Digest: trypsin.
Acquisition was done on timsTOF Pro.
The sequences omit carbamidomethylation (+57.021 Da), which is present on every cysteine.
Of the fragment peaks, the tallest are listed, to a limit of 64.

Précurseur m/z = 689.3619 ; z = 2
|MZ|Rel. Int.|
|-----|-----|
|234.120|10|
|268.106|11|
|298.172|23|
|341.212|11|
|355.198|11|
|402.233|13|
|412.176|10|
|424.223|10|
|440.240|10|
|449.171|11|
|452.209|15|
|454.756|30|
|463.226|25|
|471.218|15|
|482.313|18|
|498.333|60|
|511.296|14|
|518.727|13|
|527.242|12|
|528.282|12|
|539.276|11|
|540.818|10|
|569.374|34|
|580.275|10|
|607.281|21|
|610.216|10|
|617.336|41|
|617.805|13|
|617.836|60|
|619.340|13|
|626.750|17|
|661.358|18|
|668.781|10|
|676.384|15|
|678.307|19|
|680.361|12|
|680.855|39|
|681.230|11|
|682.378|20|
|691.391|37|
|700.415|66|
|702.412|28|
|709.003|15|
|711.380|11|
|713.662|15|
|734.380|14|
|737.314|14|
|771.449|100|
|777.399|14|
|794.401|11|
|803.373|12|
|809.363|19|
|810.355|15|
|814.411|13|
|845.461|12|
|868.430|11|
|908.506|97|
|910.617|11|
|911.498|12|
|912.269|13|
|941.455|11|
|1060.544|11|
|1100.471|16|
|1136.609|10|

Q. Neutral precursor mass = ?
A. Mass (neutral) 1376.709 Da, computed as (m/z − 1.00728) × 2.

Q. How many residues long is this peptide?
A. Length: 13 residues.

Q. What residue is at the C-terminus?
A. Arginine (R).

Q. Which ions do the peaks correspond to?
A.
- y4, 498.333
- y5, 569.374
- y6, 700.415
- y7, 771.449
- y8, 908.506
- y8++, 454.756
- y9++, 511.296
- y10, 1136.609
- y11++, 617.336
- b6, 607.281
- b7, 678.307
- b8, 809.363
- b5-H2O, 452.209
- parent-H2O++, 680.361
- parent-NH3++, 680.855
- internal PDIH, 463.226
- y11++ isotope, 617.836

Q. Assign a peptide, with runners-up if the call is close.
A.
- GSPDIHAMAPLIR | high, 99%

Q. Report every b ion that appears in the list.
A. b6, b7 and b8.

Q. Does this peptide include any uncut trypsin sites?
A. None.

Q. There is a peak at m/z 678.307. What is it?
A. Peak m/z 678.307 -> b7: the first 7 residues (GSPDIHA), charge 1+.